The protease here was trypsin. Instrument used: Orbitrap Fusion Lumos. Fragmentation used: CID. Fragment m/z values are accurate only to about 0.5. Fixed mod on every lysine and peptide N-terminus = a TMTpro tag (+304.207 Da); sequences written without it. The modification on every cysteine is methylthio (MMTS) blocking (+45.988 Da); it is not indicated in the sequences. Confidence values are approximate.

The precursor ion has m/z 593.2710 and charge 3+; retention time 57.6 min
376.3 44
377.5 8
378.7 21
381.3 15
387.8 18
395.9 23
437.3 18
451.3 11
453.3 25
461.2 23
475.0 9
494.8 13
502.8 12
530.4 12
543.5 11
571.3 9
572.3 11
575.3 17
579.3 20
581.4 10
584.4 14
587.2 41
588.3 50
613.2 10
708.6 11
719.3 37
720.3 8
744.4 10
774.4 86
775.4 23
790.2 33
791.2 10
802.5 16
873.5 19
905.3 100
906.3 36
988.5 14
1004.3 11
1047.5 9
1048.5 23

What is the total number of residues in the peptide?
The peptide is 12 residues long.

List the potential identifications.
APDWVDAEECHR
Est. probability: 99%

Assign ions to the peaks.
mz,ion
461.2,y3 +CHR
719.3,y5 +EE
790.2,y6 +A
395.9,y6(2+)
905.3,y7 +D
453.3,y7(2+)
1004.3,y8 +V
502.8,y8(2+)
376.3,b1 +A
588.3,b3 +PD
774.4,b4 +W
873.5,b5 +V
988.5,b6 +D
494.8,b6(2+)
530.4,b7(2+) +A
802.5,b11(2+)
587.2,p-H2O(3+)
720.3,y5 isotope
775.4,b4 isotope
791.2,y6 isotope
906.3,y7 isotope

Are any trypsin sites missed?
No.

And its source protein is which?
Hepatocyte growth factor-regulated tyrosine kinase substrate (HGS, O14964), residues 157 to 168.